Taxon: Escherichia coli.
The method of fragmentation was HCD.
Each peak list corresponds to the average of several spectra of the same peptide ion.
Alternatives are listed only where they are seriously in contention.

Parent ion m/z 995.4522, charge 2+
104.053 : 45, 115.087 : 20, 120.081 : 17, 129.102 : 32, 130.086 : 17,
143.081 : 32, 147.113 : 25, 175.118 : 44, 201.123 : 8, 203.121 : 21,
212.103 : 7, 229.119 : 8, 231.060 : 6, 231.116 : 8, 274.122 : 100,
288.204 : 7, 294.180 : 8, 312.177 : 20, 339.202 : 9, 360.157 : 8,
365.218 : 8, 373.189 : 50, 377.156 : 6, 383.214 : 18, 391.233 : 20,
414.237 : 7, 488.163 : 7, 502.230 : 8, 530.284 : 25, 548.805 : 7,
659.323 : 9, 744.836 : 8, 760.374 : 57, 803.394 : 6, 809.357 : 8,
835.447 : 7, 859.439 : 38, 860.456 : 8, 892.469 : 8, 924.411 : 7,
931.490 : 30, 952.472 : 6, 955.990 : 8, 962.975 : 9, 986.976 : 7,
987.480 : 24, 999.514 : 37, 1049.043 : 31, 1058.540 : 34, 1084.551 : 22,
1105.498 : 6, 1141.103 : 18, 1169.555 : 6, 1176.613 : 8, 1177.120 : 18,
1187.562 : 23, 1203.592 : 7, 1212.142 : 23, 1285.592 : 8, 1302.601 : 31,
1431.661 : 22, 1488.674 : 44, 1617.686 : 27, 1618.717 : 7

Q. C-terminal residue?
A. R (arginine).

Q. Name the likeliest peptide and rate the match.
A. [Carbamyl]-VMVEGEDEAQVTEFAHR (confident, 99%)

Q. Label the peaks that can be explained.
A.
- 274.122: b2
- 760.374: y6
- 373.189: b3
- 104.053: immonium M
- 175.118: y1
- 1488.674: y13
- 859.439: y7
- 1058.540: y9
- 143.081: b1
- 1302.601: y11
- 530.284: y4
- 203.121: int(MV-CO)
- 312.177: y2
- 115.087: a1
- 383.214: y3
- 120.081: immonium F
- 659.323: y5
- 229.119: int(VE)
- 860.456: y7 13C
- 231.116: int(MV)
- 809.357: y14^2
- 360.157: int(MVE)
- 502.230: b4
- 201.123: int(VT)
- 744.836: y13^2
- 924.411: y16^2
- 1169.555: y10-H2O

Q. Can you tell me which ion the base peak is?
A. m/z 274.122 is assigned as b2, that is, the first 2 residues (VM), charge 1+.

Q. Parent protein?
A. Phosphoglucosamine mutase (glmM, P31120), residues 421 to 437.